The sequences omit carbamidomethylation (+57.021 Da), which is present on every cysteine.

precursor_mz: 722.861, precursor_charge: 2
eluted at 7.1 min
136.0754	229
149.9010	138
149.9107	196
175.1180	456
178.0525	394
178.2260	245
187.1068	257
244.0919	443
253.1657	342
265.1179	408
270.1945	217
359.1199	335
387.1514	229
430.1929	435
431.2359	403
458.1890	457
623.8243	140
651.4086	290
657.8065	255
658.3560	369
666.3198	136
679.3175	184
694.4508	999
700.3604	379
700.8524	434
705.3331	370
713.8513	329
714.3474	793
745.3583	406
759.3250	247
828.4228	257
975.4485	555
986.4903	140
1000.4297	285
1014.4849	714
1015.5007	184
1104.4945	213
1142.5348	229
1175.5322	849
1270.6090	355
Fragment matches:
m/z 175.1180: y1 +R
m/z 431.2359: y3 +QQ
m/z 745.3583: y6 +QGE
m/z 975.4485: y8 +TE
m/z 1104.4945: y9 +E
m/z 1175.5322: y10 +A
m/z 666.3198: y11²⁺ +R
m/z 270.1945: b2 +LR
m/z 700.3604: b6
m/z 828.4228: b7 +Q
m/z 1014.4849: b9 +GE
m/z 1142.5348: b10 +Q
m/z 1270.6090: b11 +Q
m/z 657.8065: y11-NH3²⁺
m/z 253.1657: b2-NH3
m/z 986.4903: a9
m/z 713.8513: prec-H2O²⁺
m/z 714.3474: prec-NH3²⁺
Match: LRAETEQGEQQR
Confidence: almost certain, 99%
Molecular formula: C57H97N21O23; Share of listed intensity explained: 49%; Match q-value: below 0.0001; Protein: Plectin (PLEC, Q15149); Residues: 1855-1866; Organism: Homo sapiens; Observed mass: 1443.707 Da; Residues the ladder does not order: T5-E6, G8-E9

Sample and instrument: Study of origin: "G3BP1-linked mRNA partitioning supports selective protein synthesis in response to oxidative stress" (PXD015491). Species sampled: Homo sapiens. Sample details: strain: PC-3; material: cells; extract: streptavidin pull-down of APEX-biotinylated proteins; silac mix: light empty-vector APEX control and heavy APEX-G3BP1. The proteins had been digested by trypsin. The instrument in this experiment was Orbitrap Fusion Lumos; ions were fragmented by HCD.